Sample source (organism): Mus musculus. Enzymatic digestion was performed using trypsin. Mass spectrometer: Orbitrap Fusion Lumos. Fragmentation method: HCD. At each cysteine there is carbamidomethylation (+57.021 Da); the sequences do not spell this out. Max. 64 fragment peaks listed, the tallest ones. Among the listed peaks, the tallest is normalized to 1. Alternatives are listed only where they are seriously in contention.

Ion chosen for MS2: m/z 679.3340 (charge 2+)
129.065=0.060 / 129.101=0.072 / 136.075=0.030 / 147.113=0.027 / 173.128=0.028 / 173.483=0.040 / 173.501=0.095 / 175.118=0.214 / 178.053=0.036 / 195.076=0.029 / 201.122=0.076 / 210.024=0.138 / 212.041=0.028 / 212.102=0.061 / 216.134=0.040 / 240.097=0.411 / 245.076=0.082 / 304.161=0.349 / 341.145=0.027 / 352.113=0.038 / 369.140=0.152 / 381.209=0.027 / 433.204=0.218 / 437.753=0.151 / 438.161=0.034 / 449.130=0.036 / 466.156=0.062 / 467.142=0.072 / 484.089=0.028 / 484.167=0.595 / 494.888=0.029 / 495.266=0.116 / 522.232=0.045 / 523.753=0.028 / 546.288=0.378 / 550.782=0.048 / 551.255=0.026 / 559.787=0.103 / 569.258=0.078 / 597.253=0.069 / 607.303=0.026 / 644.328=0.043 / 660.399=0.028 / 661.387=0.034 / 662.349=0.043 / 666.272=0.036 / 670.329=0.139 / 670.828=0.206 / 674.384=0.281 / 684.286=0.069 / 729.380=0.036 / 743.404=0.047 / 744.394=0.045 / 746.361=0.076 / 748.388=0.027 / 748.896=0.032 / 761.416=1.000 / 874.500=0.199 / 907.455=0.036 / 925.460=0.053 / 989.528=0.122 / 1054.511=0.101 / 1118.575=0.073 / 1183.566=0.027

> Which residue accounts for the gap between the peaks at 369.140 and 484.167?
The gap amounts to 115.027; the matching residue is aspartate (D) at residue mass 115.027.

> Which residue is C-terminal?
That is arginine (R).

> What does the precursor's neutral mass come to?
The expression (m/z − 1.00728) × 2 evaluates to 1356.653 Da.

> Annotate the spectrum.
173.128,internal-IS-CO
175.118,y1
201.122,internal-IS
212.102,a2
216.134,internal-SK
240.097,b2
245.076,internal-ED
304.161,y2
341.145,a3
352.113,b3-NH3
369.140,b3
381.209,y6++
433.204,y3
437.753,y7++
466.156,b4-H2O
467.142,b4-NH3
484.167,b4
495.266,y8++
546.288,y4
550.782,y9-H2O++
559.787,y9++
569.258,a5
597.253,b5
666.272,b6-H2O
670.329,prec-H2O++
670.828,prec-NH3++
674.384,y5
684.286,b6
743.404,y6-H2O
744.394,y6-NH3
761.416,y6
874.500,y7
907.455,b8-H2O
925.460,b8
989.528,y8
1054.511,b9
1118.575,y9

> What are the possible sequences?
[Gln->pyro-Glu]-QQEDISKLEER [confident, 99%]

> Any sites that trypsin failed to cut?
The enzyme failed to cut after K7, giving a count of 1.